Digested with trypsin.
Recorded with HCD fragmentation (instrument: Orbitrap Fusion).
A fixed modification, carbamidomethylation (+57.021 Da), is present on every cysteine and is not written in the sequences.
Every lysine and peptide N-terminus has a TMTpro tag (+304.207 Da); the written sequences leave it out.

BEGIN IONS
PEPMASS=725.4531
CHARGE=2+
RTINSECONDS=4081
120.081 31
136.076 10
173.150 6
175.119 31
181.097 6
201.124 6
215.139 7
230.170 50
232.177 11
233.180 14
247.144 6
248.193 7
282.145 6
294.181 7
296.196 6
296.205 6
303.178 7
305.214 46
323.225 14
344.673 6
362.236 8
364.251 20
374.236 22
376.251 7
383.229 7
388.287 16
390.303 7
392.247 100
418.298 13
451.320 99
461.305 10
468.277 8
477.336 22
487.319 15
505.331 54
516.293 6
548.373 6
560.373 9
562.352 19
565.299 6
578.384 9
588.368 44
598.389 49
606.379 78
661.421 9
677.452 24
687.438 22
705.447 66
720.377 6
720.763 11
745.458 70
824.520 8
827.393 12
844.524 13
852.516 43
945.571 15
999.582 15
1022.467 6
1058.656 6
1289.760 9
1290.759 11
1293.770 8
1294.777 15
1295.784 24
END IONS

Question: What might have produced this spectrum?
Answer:
1) SITVFFK (confidence 99%)

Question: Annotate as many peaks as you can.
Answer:
120.081,imm(F)
201.124,TV internal
215.139,IT internal
247.144,VF internal
305.214,intact tag
364.251,a(1)
392.247,b(1)
451.320,y(1)
477.336,a(2)
487.319,b(2)-H2O
505.331,b(2)
578.384,a(3)
588.368,b(3)-H2O
598.389,y(2)
606.379,b(3)
677.452,a(4)
687.438,b(4)-H2O
705.447,b(4)
745.458,y(3)
824.520,a(5)
844.524,y(4)
852.516,b(5)
945.571,y(5)
999.582,b(6)
1058.656,y(6)

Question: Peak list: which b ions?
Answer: b1, b2, b3, b4, b5 and b6.

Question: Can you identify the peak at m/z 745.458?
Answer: The peak at m/z 745.458 is assigned to y(3), which represents the last 3 residues (FFK), charge 1+.

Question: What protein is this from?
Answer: Monocarboxylate transporter 1 (Slc16a1, P53987), residues 39 to 45.

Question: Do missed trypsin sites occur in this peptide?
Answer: Missed sites: 0.